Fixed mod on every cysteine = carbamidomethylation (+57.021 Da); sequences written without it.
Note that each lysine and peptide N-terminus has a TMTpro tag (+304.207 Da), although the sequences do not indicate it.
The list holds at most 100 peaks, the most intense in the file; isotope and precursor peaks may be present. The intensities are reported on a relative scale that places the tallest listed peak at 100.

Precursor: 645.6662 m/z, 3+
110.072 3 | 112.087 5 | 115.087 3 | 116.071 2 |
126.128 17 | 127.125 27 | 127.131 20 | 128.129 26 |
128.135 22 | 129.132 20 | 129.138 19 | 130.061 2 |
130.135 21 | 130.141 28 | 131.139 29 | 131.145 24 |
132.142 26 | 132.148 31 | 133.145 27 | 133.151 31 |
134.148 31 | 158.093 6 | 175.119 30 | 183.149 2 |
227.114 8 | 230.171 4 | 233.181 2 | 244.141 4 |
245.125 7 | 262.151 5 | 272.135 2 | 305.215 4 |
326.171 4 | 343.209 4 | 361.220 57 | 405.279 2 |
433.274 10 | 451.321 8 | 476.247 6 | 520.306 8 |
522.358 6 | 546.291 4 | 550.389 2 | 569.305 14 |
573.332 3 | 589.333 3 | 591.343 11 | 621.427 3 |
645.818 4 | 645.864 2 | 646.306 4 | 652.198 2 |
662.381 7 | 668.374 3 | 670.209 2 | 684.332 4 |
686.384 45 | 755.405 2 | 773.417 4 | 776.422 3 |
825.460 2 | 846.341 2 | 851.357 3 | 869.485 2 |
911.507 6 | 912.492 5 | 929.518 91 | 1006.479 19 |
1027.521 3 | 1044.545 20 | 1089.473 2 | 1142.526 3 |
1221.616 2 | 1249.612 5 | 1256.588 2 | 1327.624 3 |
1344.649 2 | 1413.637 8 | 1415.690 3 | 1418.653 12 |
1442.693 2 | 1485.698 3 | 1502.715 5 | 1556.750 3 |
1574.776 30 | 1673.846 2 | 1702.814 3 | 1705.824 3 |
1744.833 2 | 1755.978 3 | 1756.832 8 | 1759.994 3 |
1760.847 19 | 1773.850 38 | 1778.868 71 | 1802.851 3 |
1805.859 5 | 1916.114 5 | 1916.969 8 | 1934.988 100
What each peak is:
* 175.119 = y1
* 262.151 = y2
* 361.220 = y3
* 476.247 = y4
* 589.333 = y5
* 686.384 = y6
* 929.518 = y8
* 1044.545 = y9
* 1344.649 = y12
* 1415.690 = y13
* 1502.715 = y14
* 433.274 = b1
* 520.306 = b2
* 591.343 = b3
* 662.381 = b4
* 776.422 = b5
* 1006.479 = b7
* 1249.612 = b9
* 1574.776 = b12
* 1673.846 = b13
* 158.093 = y1-NH3
* 244.141 = y2-H2O
* 245.125 = y2-NH3
* 343.209 = y3-H2O
* 668.374 = y6-H2O
* 825.460 = y7-NH3
* 911.507 = y8-H2O
* 912.492 = y8-NH3
* 1027.521 = y9-NH3
* 1256.588 = y11-NH3
* 1327.624 = y12-NH3
* 1485.698 = y14-NH3
* 573.332 = b3-H2O
* 405.279 = a1
* 1221.616 = a9
* 1934.988 = parent
* 326.171 = internal PLD
* 112.087 = imm(R-NH3)
* 305.215 = tag ion
* 126.128 = tag reporter
* 127.125 = tag reporter
* 127.131 = tag reporter
* 128.129 = tag reporter
* 128.135 = tag reporter
* 129.132 = tag reporter
* 129.138 = tag reporter
* 130.135 = tag reporter
* 130.141 = tag reporter
* 131.139 = tag reporter
* 131.145 = tag reporter
* 132.142 = tag reporter
* 132.148 = tag reporter
* 133.145 = tag reporter
* 133.151 = tag reporter
* 134.148 = tag reporter
Leading candidate: QSAANDDSRPLDVSR
P(correct): 0.99
Other contenders: none
Monoisotopic mass: 1933.9778 Da
Precursor mass error: -0.5 ppm
Protein: Aminoacyl tRNA synthase complex-interacting multifunctional protein 1 isoform X1 (AIMP1, A0A9F2WAR0)
Residues: 145-159
Protein's organism: Python bivittatus
Stretches of unproven order: S8-R9

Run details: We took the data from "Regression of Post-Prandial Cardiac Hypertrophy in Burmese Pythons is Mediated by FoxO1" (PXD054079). Taxon: Python bivittatus. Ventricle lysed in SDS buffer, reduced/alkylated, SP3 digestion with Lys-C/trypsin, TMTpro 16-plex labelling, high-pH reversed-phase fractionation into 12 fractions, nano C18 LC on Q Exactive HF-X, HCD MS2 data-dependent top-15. Sample details: material: heart ventricle tissue; mixed: pooled feeding timepoints (TMT multiplex). Peptides were produced with trypsin as the protease. Instrument used: Q Exactive HF-X. Note that fragments of known charge are reported as if singly charged.